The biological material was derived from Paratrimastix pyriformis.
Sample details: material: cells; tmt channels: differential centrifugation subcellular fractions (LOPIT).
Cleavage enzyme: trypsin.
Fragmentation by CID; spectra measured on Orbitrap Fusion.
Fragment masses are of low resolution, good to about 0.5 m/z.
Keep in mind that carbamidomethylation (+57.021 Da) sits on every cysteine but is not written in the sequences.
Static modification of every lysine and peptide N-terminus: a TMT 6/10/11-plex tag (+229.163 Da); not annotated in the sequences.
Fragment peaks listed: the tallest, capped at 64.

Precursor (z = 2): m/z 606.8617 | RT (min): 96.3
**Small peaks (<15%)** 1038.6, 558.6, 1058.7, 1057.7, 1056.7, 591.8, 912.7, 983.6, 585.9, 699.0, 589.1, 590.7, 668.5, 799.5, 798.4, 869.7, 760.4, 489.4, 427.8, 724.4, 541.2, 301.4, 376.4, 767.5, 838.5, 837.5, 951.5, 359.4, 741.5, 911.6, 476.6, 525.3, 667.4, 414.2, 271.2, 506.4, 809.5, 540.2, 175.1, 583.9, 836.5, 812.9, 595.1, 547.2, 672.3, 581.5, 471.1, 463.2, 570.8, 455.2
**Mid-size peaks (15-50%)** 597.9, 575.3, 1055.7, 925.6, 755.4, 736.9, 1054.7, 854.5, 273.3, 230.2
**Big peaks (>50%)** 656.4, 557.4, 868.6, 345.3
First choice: DPVDVVALR (99%)
Mods: only the fixed ones
Error: +1.0 ppm
Matched intensity: 58%
Bonds covered: 7 of 8
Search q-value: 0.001
Taxon: Paratrimastix pyriformis
Neutral mass: 1211.709 Da
Order not shown by the fragments: P2-V3
What each peak is:
175.1 → y1
271.2 → y2-NH3
345.3 → b1
359.4 → y3
414.2 → a2
541.2 → b3
557.4 → y5
597.9 → parent-H2O^2
656.4 → b4
755.4 → b5
836.5 → b6-H2O
854.5 → b6
868.6 → y8
869.7 → y8 13C
925.6 → b7
1038.6 → b8